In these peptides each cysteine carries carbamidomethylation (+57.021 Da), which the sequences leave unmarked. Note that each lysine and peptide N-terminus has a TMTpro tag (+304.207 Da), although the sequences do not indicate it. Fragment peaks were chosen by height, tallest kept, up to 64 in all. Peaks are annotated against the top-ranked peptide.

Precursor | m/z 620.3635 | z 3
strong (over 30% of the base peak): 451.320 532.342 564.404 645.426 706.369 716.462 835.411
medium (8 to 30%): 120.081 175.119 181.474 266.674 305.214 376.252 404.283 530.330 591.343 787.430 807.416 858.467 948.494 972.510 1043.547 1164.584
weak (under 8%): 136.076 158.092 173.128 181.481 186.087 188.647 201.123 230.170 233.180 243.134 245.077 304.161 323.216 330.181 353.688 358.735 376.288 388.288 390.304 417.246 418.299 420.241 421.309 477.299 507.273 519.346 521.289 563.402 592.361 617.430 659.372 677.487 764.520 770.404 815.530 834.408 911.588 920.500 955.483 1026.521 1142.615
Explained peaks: 451.320 [y1+], 564.404 [y2+], 677.487 [y3+], 764.520 [y4+], 911.588 [y5+], 376.252 [b1+], 477.299 [b2+], 591.343 [b3+], 706.369 [b4+], 835.411 [b5+], 948.494 [b6+], 1164.584 [b8-H2O+], 807.416 [a5+], 920.500 [a6+], 173.128 [SI-CO internal], 201.123 [SI internal], 243.134 [EI internal], 245.077 [DE internal], 120.081 [immonium F], 305.214 [cleaved tag]
Top hit: ATNDEIFSILK - 99%
Mods: only the fixed ones; Formula: C72[13C]14H141N15[15N]4O25; Calculated mass: 1858.0697 Da; Cleavages seen: 10 of 10; Order not fixed by the main ion series: none

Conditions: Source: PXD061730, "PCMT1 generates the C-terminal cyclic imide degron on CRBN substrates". Species in the dataset: Homo sapiens and Mus musculus. The peptides come from proteins digested with trypsin. The spectra come from Orbitrap Eclipse, and fragmentation was by HCD.